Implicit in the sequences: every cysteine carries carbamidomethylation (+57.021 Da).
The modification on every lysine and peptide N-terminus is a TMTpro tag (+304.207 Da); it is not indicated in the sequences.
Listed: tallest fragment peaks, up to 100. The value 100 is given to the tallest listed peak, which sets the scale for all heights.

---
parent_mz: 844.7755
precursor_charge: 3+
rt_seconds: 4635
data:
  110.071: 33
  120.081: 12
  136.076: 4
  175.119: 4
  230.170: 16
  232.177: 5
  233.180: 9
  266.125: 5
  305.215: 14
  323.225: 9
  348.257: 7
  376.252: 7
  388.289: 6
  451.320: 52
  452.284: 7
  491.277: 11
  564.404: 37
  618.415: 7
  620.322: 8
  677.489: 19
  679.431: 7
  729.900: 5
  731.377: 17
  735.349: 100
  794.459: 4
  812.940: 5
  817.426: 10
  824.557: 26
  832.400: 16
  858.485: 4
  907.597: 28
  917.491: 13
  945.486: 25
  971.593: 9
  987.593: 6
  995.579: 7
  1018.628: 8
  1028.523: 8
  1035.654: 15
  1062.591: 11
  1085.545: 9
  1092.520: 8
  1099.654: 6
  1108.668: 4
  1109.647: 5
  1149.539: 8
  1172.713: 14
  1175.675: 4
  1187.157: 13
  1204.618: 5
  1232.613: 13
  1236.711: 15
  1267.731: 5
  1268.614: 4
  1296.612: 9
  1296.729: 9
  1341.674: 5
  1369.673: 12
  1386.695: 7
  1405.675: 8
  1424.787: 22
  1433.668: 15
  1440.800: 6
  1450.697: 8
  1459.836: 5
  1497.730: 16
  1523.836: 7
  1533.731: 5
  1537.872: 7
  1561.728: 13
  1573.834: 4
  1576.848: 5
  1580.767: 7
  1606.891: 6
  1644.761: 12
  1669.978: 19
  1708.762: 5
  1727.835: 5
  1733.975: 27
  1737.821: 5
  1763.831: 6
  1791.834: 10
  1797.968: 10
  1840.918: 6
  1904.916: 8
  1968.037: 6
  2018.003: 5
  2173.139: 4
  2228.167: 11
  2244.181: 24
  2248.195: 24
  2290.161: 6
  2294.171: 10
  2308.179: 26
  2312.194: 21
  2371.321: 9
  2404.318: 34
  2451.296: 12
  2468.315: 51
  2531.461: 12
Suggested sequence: ADEDPIM(+15.99)GFHQM(+15.99)FLLK
Confidence: 99%
Chemical formula: C102[13C]14H180N22[15N]4O32S2
Calculated monoisotopic mass: 2531.3049 Da
Error: -0.1 ppm
Intensity explained: 54%
Cleavages seen: 15 of 15
Observed mass: 2531.305 Da
Stretches of unproven order: none
Fragment annotation:
mz,ion
451.32,y1
564.40,y2
677.49,y3
824.56,y4
971.59,y5
1099.65,y6
1236.71,y7
1440.80,y9
1797.97,y12
376.25,b1
491.28,b2
620.32,b3
735.35,b4
832.40,b5
945.49,b6
1092.52,b7
1149.54,b8
1296.61,b9
1433.67,b10
1561.73,b11
1708.76,b12
907.60,y5-CH4SO
1035.65,y6-CH4SO
1172.71,y7-CH4SO
1523.84,y10-CH4SO
1733.98,y12-CH4SO
1028.52,b7-CH4SO
1085.55,b8-CH4SO
1232.61,b9-CH4SO
1369.67,b10-CH4SO
1497.73,b11-CH4SO
1644.76,b12-CH4SO
1791.83,b13-CH4SO
1904.92,b14-CH4SO
2018.00,b15-CH4SO
348.26,a1
917.49,a6
1268.61,a9
1405.68,a10
1533.73,a11
110.07,imm. H
120.08,imm. F
305.22,cleaved tag

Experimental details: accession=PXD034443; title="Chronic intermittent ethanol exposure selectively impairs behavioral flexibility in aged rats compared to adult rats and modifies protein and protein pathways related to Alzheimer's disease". The sample originates from Rattus norvegicus. Sample conditions: material: hippocampus; time: aged (70 weeks old at start); tmt mix: ethanol gavage and water gavage rats; fraction: 4. Proteins were proteolysed with trypsin. Spectra from Q Exactive HF.